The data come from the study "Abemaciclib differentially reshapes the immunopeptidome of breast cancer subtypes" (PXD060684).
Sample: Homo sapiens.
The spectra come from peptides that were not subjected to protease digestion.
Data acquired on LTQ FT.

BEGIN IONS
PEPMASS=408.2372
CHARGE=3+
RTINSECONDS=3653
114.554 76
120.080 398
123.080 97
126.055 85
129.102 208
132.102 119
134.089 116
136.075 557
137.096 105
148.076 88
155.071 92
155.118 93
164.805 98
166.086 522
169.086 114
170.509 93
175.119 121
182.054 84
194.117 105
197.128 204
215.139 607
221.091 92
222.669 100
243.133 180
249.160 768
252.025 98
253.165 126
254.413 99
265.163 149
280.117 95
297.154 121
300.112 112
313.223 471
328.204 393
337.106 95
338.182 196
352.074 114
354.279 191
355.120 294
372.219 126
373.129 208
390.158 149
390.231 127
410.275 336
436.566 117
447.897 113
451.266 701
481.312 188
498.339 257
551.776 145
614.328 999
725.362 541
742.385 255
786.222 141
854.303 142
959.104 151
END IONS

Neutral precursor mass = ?
The calculation (m/z − 1.00728) × 3 returns 1221.690 Da.

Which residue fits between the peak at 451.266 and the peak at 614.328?
The spacing of 163.062 matches tyrosine (Y), whose residue mass is 163.063.

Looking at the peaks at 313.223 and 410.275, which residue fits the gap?
The gap is 97.052, which matches proline (P), residue mass 97.053.

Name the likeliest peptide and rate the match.
KLAPAQYIRY
Match probability: 99%

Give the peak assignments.
136.08	Imm-Y
197.13	b4-NH3++
297.15	int. PAQ
313.22	b3+
338.18	y2+
410.28	b4+
451.27	y3+
481.31	b5+
614.33	y4+
725.36	y5-NH3+
742.39	y5+

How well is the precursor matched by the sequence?
By calculation the m/z is 408.2363, which means an error of +2.3 ppm.